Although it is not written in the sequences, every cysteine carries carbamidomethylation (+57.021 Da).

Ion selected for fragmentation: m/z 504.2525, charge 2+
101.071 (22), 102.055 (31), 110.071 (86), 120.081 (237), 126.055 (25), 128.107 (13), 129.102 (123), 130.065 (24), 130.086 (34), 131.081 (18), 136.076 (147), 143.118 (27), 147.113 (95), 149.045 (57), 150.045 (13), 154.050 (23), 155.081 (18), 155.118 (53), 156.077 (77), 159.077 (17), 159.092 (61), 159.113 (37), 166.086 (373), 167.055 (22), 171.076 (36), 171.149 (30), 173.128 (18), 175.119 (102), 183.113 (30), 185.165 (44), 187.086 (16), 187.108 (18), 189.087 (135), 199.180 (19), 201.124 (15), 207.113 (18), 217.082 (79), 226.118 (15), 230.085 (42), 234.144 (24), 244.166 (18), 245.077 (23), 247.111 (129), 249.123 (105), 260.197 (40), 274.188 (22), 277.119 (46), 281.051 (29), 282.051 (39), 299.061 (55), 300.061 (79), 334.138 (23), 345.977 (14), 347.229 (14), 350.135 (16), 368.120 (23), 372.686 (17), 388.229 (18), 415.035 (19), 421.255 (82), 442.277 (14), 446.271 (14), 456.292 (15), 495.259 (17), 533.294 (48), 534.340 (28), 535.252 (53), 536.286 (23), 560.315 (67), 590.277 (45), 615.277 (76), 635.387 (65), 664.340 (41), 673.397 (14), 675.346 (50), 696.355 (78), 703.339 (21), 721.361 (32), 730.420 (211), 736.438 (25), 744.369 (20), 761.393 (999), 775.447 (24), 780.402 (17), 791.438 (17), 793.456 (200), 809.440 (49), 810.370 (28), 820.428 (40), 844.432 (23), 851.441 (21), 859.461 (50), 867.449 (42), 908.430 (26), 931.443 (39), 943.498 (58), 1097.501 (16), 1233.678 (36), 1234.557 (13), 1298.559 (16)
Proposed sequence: VM(+15.99)PQDFVR
Assignment confidence: 0.99
Alternatives: none close
PTMs: oxidation on M2 | Theoretical neutral mass: 1006.4906 Da | Cleavages seen: 7 of 7 | Neutral mass: 1006.490 Da | Order not shown by the fragments: none
Annotation: imm Q (101.071), imm F (120.081), y1 (175.119), b2-CH4SO (183.113), b2 (247.111), y2 (274.188), y6-NH3^2 (372.686), y3 (421.255), y4 (536.286), y5 (664.340), y6-NH3 (744.369), y6 (761.393), y7-CH4SO (844.432), y7 (908.430)

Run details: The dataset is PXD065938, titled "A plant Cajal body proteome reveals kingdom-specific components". In terms of species, the sample is from Nicotiana benthamiana. Protein digestion was performed with trypsin. These are deconvoluted peaks, so an ion of higher charge, the precursor included, can appear at its 1+ m/z.